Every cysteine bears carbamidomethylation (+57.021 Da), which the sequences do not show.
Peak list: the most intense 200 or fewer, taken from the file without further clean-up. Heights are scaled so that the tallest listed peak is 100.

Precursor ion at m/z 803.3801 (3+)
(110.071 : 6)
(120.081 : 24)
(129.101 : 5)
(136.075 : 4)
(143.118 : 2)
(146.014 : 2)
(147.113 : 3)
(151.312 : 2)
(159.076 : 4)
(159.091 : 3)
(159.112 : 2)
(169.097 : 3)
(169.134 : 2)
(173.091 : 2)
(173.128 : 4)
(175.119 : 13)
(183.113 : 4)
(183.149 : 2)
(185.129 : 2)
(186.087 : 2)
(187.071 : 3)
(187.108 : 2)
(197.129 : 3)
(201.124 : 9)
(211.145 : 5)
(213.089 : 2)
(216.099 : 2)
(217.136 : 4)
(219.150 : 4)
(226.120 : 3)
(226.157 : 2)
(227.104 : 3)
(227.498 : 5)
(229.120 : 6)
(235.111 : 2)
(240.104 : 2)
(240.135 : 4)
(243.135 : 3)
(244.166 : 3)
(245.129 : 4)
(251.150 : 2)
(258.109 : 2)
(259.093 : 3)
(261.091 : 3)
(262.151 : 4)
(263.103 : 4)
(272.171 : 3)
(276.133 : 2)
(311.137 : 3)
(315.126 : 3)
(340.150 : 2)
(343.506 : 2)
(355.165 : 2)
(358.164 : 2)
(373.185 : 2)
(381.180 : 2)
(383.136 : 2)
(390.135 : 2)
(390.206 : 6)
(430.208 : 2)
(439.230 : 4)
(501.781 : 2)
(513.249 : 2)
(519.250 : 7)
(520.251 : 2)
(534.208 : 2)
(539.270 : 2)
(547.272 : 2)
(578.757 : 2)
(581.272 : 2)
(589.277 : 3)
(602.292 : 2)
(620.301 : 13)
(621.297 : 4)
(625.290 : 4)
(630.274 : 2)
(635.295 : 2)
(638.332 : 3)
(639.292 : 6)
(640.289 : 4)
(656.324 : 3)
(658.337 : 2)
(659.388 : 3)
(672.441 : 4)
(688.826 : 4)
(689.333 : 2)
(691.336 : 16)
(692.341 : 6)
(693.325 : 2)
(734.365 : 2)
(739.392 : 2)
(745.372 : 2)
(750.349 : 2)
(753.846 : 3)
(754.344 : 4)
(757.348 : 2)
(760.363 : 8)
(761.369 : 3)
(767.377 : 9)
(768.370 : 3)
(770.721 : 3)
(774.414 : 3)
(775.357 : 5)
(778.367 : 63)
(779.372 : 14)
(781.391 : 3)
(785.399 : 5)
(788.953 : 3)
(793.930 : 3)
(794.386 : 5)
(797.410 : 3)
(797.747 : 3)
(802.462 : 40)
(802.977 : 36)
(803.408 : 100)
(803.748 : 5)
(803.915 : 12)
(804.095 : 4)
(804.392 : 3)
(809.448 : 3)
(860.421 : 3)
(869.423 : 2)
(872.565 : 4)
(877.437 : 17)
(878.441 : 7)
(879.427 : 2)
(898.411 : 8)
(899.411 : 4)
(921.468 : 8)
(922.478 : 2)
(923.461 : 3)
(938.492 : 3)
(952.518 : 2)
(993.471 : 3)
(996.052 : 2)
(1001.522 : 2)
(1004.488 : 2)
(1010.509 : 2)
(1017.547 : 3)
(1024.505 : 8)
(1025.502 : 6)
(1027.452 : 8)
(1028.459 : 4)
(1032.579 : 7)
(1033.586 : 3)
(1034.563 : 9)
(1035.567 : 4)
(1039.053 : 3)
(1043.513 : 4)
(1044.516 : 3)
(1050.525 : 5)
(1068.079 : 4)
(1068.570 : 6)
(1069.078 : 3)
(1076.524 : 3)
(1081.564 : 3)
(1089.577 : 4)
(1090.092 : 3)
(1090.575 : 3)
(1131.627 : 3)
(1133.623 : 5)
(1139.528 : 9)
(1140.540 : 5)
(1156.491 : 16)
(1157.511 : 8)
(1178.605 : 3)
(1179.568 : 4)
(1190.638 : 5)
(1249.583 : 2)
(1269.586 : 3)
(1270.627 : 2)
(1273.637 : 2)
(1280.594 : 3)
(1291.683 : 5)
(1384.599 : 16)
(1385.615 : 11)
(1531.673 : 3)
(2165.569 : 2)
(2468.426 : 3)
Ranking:
1. KFYQAEMEELDFVSATEQSR	99%
Molecular formula: C105H158N26O37S; Calculated monoisotopic mass: 2407.1002 Da; Precursor mass error: +7.6 ppm; Intensity explained: 37%; Cleavages seen: 16 of 19; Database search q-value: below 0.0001; Organism: Bos taurus
Matched peaks:
y7: 778.367
immonium F: 120.081
y8: 877.437
b11: 1384.599
b9: 1156.491
y6: 691.336
y7 isotope: 779.372
y1: 175.119
y5: 620.301
b6: 767.377
y10: 1139.528
y9: 1024.505
b7: 898.411
y7-H2O: 760.363
b8: 1027.452
y4: 519.250
y8 isotope: 878.441
y9 isotope: 1025.502
y6 isotope: 692.341
y3: 390.206
y10 isotope: 1140.540
b3: 439.230
b8 isotope: 1028.459
y2: 262.151
immonium Y: 136.075
internal-SA: 159.076
internal-DF: 263.103
b7 isotope: 899.411
internal-EE: 259.093
internal-EL: 243.135
b10: 1269.586
internal-FY: 311.137
internal-VS-H2O: 169.097
y7-H2O isotope: 761.369
b12: 1531.673
internal-EM: 261.091
b5: 638.332
internal-EME: 390.135
b9++: 578.757
y3-NH3: 373.185
internal-QS: 216.099
internal-VS-CO: 159.112
internal-AT: 173.091
b10++: 635.295
internal-EQ: 258.109
internal-VS: 187.108
y5-H2O: 602.292
b6-NH3: 750.349
y4 isotope: 520.251

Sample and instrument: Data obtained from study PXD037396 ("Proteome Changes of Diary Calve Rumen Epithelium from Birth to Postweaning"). Source species: Bos taurus. Digestion was done with trypsin. Mass spectrometer Q Exactive HF, fragmentation HCD.